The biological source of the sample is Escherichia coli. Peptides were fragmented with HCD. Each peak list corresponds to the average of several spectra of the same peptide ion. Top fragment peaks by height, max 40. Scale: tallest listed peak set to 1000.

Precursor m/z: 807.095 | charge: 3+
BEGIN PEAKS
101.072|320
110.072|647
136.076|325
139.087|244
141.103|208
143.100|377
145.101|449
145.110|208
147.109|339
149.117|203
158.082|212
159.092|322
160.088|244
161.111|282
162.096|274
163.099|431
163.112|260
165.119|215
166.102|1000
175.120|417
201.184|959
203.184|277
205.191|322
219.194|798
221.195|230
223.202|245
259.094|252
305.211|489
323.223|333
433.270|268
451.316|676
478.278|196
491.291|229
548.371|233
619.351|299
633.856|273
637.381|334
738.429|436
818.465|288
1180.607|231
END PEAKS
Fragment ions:
ion	m/z
immonium Q	101.072
immonium W	159.092
whole tag	305.211
y1	451.316
b1	491.291
b2	619.351
y3	637.381
y4	738.429
Sequence: [+304.2054]-WQAQTSFSAEQLTGEK[+304.2054]
ID confidence: highly likely, 90%
PTMs: an iTRAQ 8-plex tag on the N-terminus and an iTRAQ 8-plex tag on K16
Chemical formula: C93[13C]14H167N27[15N]2O34
Calculated mass: 2418.2641 Da
Bond coverage: 5 of 15
Protein match: Alpha-2-macroglobulin (yfhM, P76578)
Residues the ladder does not order: A3-L12, G14-E15